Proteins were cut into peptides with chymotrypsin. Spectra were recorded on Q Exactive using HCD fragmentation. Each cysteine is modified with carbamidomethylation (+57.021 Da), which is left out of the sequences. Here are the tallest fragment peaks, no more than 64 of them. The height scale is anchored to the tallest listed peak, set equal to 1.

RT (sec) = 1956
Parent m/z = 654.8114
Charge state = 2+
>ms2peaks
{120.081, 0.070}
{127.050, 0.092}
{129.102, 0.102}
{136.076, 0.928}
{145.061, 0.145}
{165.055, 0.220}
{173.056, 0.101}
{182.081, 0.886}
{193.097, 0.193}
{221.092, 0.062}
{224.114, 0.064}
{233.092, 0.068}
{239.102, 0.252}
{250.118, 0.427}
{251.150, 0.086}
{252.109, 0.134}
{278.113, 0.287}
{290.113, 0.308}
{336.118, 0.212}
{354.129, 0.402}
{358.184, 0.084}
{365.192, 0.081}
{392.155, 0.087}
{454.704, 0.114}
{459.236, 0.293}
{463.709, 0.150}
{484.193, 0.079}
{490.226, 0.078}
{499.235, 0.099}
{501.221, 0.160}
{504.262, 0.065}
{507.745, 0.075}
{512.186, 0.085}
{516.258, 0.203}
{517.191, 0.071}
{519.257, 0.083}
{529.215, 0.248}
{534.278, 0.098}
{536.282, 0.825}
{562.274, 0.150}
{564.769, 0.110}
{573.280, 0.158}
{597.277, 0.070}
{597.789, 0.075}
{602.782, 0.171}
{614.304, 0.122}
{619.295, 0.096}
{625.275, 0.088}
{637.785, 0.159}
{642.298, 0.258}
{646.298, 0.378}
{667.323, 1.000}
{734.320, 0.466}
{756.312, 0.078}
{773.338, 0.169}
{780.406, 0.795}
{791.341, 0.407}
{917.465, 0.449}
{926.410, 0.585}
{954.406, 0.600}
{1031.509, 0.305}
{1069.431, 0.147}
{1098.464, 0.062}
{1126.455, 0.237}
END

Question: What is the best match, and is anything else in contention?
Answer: NYNHLMPTRY
Estimated confidence: 99%

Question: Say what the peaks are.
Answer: 136.076 imm Y, 182.081 y(1)+, 224.114 internal-NH-CO, 250.118 a(2)+, 251.150 internal-HL, 252.109 internal-NH, 278.113 b(2)+, 365.192 internal-NHL, 392.155 b(3)+, 459.236 y(7)++, 501.221 a(4)+, 507.745 y(8)-NH3++, 512.186 b(4)-NH3+, 516.258 y(8)++, 519.257 y(4)-NH3+, 529.215 b(4)+, 536.282 y(4)+, 597.789 y(9)++, 614.304 a(5)+, 625.275 b(5)-NH3+, 642.298 b(5)+, 646.298 precursor-NH3++, 667.323 y(5)+, 756.312 b(6)-NH3+, 773.338 b(6)+, 780.406 y(6)+, 917.465 y(7)+, 954.406 b(8)-NH3+, 1031.509 y(8)+

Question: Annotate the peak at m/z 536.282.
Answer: The annotation at m/z 536.282 is y(4)+, which stands for the last 4 residues (PTRY), charge 1+.